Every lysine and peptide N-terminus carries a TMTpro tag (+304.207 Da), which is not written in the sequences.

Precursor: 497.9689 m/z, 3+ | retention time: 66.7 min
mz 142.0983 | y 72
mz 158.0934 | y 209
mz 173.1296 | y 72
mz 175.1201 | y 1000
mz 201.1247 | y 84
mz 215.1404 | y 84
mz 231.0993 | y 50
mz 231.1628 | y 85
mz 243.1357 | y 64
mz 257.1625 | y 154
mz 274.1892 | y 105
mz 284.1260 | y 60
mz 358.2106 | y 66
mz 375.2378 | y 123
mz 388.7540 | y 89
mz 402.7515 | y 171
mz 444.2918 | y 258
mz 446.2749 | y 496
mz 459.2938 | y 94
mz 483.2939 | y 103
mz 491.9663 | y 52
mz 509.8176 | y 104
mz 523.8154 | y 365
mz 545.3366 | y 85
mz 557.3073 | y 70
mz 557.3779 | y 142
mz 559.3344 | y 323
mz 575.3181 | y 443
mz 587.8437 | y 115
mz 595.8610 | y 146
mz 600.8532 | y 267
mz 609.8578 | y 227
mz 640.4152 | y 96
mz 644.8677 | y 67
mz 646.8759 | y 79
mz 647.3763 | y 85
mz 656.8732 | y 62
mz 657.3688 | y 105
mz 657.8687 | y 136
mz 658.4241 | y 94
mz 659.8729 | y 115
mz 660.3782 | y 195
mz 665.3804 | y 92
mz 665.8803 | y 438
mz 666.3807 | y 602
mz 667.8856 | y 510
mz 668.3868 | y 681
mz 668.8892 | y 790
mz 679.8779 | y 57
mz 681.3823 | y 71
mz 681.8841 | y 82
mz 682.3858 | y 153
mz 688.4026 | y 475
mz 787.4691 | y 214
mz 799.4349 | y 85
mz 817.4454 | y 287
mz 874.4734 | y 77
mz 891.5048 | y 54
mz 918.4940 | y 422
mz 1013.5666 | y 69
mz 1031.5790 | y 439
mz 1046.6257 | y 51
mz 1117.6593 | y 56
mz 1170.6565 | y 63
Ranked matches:
- RLTELEATVR - 0.99
Modifications: only the fixed ones | Formula: C58[13C]7H115N17[15N]2O20 | Error: +7.2 ppm | Bonds covered: 9 of 9 | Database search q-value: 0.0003 | From protein: Dynactin subunit 2 (Dctn2, Q99KJ8) | Location: 231-240 | Precursor neutral mass: 1490.885 Da | Order not shown by the fragments: none
Fragment ions:
- 158.0934: y1-NH3
- 173.1296: int TV-CO
- 175.1201: y1
- 201.1247: int TV
- 215.1404: int LT
- 231.0993: int TE
- 231.1628: b1^2
- 243.1357: int EL
- 257.1625: y2-NH3
- 274.1892: y2
- 358.2106: y3-NH3
- 375.2378: y3
- 402.7515: b4^2
- 446.2749: y4
- 459.2938: b5^2
- 491.9663: p-H2O^3
- 523.8154: b6^2
- 557.3073: y5-H2O
- 557.3779: b2-NH3
- 559.3344: b7^2
- 575.3181: y5
- 600.8532: b8-H2O^2
- 609.8578: b8^2
- 658.4241: b3-NH3
- 688.4026: y6
- 787.4691: b4-NH3
- 799.4349: y7-H2O
- 817.4454: y7
- 918.4940: y8
- 1013.5666: y9-H2O
- 1031.5790: y9
- 1046.6257: b6
- 1117.6593: b7

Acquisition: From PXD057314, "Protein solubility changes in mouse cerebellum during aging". Sample species: Mus musculus. Experimental condition: run type: fraction series; material: cerebellum; fraction: 64. The proteins were cleaved with trypsin. Precursors were fragmented using HCD; instrument: Orbitrap Exploris 480.